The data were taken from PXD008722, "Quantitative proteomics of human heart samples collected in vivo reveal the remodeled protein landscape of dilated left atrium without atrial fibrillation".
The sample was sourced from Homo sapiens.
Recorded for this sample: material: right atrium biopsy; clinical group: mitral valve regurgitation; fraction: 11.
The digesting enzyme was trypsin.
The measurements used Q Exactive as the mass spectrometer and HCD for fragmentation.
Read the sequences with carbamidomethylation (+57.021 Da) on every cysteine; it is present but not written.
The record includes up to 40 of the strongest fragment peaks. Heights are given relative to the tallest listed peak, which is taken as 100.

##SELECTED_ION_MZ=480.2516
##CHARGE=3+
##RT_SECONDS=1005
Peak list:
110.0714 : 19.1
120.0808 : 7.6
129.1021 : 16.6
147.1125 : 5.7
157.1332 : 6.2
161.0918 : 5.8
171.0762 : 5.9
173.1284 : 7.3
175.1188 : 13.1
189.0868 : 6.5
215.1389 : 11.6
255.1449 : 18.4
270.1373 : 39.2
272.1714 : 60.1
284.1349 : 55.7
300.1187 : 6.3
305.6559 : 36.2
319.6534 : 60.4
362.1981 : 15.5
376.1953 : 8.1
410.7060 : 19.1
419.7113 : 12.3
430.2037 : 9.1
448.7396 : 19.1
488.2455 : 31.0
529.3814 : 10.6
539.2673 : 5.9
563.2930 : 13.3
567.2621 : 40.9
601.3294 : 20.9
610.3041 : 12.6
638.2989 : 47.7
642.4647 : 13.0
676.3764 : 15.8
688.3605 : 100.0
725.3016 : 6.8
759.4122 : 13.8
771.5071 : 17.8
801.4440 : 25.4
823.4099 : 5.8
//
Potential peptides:
#1 SARDHAISLSEPR (99%)
Mods: none
Formula: C59H99N21O21
Precursor mass error: +0.4 ppm
Matched intensity: 66%
From protein: Protein PRRC2C (PRRC2C, Q9Y520)
Protein positions: 792-804
Taxon: Homo sapiens
Measured neutral mass: 1437.733 Da
Residues whose order the peaks leave open: S1-D4, S10-E11
Assignments: 688.36 is y6+, 319.65 is b6++, 272.17 is y2+, 284.13 is b5++, 638.30 is b6+, 567.26 is b5+, 488.25 is y4+, 801.44 is y7+, 601.33 is y5+, 410.71 is b8-H2O++, 110.07 is H immonium, 255.14 is y2-NH3+, 175.12 is y1+, 610.30 is a6+, 419.71 is b8++, 430.20 is b4+, 376.20 is b7++, 539.27 is a5+